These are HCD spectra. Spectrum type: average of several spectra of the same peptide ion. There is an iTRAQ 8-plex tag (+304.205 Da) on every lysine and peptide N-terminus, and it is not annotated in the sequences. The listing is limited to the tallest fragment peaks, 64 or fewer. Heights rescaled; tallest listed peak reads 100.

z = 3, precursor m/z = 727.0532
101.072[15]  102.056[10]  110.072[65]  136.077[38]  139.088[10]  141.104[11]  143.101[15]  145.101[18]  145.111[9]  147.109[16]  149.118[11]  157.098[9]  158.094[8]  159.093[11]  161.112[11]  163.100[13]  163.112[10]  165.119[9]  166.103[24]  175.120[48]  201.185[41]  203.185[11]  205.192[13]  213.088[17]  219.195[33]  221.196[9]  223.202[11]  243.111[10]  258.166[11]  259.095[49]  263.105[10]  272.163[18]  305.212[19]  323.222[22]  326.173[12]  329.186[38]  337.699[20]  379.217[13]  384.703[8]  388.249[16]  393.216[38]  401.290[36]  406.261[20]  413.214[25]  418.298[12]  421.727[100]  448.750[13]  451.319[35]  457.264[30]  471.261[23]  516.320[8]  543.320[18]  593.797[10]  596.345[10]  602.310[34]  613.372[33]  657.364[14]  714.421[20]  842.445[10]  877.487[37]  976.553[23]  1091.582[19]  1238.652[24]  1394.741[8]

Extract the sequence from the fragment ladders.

In neutral form, the 3+ precursor at m/z 727.0532 has a mass of 2178.138 Da.

y ladder, starting at 19.018 for water plus a proton, read from the C-terminus:
y1 175.120: +156.102 = R
y3 401.290: +226.170 = tentatively L/I + L/I
y4 516.320: +115.030 = D
y5 613.372: +97.052 = P
y6 714.421: +101.049 = T
y7 877.487: +163.066 = Y
y8 976.553: +99.066 = V
y9 1091.582: +115.029 = D
y10 1238.652: +147.070 = F
y(n) 1394.741: +156.089 = possibly R, or G + V (order not shown)
Last y -> MH+ (whole peptide): 784.40 = a gap that this step does not resolve

The b ladder begins at 1.007 (a proton) and is read from the N-terminus:
b1 406.261: +405.254 = T with the terminal +304.21
b2 543.320: +137.059 = H
b3 657.364: +114.044 = N
b5 842.445: +185.081 = possibly A + N, or G + Q (order not shown)

b 657.364 plus y 1394.741 differs from the neutral mass plus two protons by 128.05 = Q
b 842.445 plus y 1394.741 differs from the neutral mass plus two protons by 57.03 = G
b 842.445 plus y 1238.652 differs from the neutral mass plus two protons by 99.06 = V

Putting the steps together: THNQGVFDVYTPD{226.170}R. This is not a full sequence.

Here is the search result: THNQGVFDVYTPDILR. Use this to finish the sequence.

Gap 226.170 -> IL (226.168)
Whole peptide: calculated 2178.138 Da, measured 2178.138.

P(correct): 99%
Interpreted peaks: 421.727 b5^2, 110.072 imm H, 175.120 y1, 329.186 b3^2, 136.077 imm Y, 393.216 b4^2, 877.487 y7, 401.290 y3, 602.310 b8^2, 613.372 y5, 413.214 b5-NH3^2, 1238.652 y10, 471.261 b6^2, 976.553 y8, 406.261 b1, 714.421 y6, 1091.582 y9, 305.212 tag ion, 543.320 b2, 272.163 b2^2, 213.088 internal PD, 101.072 imm Q, 657.364 b3, 326.173 internal PDI, 593.797 b8-NH3^2, 243.111 internal NQ, 263.105 internal FD, 842.445 b5, 596.345 y5-NH3, 157.098 internal GV, 1394.741 y12, 384.703 b4-NH3^2, 158.094 y1-NH3, 516.320 y4